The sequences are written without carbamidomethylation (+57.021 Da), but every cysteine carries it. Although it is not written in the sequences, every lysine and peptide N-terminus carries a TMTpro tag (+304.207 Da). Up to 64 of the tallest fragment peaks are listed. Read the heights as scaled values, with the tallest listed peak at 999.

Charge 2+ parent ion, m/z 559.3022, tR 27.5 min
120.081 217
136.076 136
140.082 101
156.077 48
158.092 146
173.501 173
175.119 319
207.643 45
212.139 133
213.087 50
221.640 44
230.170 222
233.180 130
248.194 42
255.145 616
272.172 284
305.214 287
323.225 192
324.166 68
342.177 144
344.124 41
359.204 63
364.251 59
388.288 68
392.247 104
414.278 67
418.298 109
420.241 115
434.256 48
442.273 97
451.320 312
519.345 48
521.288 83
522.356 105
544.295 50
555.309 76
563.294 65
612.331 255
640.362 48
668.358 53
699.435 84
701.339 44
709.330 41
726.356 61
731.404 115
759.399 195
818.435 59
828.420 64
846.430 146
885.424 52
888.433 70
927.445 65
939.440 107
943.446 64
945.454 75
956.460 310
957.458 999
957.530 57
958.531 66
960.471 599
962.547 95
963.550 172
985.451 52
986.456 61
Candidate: SYGFSPR
Certainty: 0.99
Modifications: only the fixed ones
Theoretical neutral mass: 1116.5888 Da
Mass error: +0.9 ppm
Share of listed intensity explained: 39%
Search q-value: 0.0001
Taxon: Rattus norvegicus
Residues the ladder does not order: none
Labelled peaks: [(120.08, "Imm-F"), (136.08, "Imm-Y"), (158.09, "y1-NH3+"), (175.12, "y1+"), (255.15, "y2-NH3+"), (272.17, "y2+"), (305.21, "cleaved tag"), (342.18, "y3-NH3+"), (359.20, "y3+"), (364.25, "a1+"), (392.25, "b1+"), (555.31, "b2+"), (563.29, "y5+"), (612.33, "b3+"), (709.33, "y6-NH3+"), (726.36, "y6+"), (731.40, "a4+"), (759.40, "b4+"), (818.44, "a5+"), (828.42, "b5-H2O+"), (846.43, "b5+")]

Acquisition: Source organism: Rattus norvegicus. The protein sample was treated with trypsin for digestion. The measurements used Orbitrap Fusion as the mass spectrometer and HCD for fragmentation.